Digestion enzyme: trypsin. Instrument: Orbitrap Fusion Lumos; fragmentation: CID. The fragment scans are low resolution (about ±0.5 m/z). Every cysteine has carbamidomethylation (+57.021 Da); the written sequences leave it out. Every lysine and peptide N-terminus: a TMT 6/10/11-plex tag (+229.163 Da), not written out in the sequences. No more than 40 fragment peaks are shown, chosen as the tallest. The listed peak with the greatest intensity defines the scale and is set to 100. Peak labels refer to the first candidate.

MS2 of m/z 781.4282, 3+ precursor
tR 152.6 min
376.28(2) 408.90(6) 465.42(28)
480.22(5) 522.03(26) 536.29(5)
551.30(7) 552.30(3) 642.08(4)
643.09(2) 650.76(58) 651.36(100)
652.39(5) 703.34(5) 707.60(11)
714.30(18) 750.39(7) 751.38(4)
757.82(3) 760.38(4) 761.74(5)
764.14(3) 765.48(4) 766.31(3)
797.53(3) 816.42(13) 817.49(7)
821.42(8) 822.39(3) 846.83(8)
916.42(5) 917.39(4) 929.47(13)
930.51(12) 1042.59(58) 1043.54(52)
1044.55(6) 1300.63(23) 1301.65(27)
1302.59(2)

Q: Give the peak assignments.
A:
376.28,y1
536.29,y2
651.36,y3
750.39,y4
821.42,y5
1300.63,y10
650.76,y10^2
707.60,y11^2
764.14,y12^2
703.34,b5
816.42,b6
929.47,b7
465.42,b7^2
1042.59,b8
522.03,b8^2
652.39,y3 13C
751.38,y4 13C
817.49,b6 13C
822.39,y5 13C

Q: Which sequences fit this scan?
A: SGEEALIIPPDAVAVDCK
Certainty: 99%

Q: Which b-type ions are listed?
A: b5, b6, b7 and b8.